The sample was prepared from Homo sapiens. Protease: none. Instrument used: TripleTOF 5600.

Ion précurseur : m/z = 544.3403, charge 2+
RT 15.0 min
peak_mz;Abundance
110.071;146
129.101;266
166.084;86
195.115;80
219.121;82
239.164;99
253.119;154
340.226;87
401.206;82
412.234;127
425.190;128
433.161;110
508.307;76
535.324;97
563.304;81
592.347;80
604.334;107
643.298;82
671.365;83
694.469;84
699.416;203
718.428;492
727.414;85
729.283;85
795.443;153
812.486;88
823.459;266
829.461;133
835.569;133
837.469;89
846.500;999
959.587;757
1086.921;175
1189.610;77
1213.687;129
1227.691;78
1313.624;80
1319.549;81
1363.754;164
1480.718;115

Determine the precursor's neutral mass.
The calculation (m/z − 1.00728) × 2 returns 1086.666 Da.

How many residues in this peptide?
Number of residues: 9.

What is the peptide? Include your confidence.
#1 KIQPRVISF (prob. 0.99)

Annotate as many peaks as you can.
ion	m/z
y1	166.084
y2	253.119
prec-H2O^2	535.324
y5-NH3	604.334
y6	718.428
y7-NH3	829.461
b7	835.569
y7	846.500
y8	959.587

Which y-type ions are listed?
y1, y2, y6, y7 and y8.